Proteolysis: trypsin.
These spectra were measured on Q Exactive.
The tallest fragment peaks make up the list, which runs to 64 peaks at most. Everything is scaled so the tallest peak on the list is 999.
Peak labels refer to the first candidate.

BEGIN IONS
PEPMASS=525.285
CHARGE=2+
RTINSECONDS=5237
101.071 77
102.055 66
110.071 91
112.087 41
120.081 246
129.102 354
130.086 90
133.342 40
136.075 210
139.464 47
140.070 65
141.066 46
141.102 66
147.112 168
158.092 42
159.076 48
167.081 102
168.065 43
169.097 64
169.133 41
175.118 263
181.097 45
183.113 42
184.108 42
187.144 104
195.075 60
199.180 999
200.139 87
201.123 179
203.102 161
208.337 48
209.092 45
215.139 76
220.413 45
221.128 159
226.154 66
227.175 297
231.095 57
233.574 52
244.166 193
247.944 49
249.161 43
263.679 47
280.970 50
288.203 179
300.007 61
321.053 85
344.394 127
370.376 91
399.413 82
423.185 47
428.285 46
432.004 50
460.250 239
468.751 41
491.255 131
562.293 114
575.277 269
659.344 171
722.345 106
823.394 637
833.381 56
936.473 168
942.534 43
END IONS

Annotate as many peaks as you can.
[(112.087, "R-NH3 immonium"), (120.081, "F immonium"), (158.092, "y1-NH3"), (175.118, "y1"), (187.144, "internal-LT-CO"), (199.180, "a2"), (215.139, "internal-LT"), (227.175, "b2"), (288.203, "y2"), (460.250, "y4"), (575.277, "y5"), (722.345, "y6"), (823.394, "y7"), (936.473, "y8")]

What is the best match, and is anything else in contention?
{"ILTFDGDIR": "99%"}

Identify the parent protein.
Valine--tRNA ligase (valS, Q8XCB3, Escherichia coli), residues 300 to 308.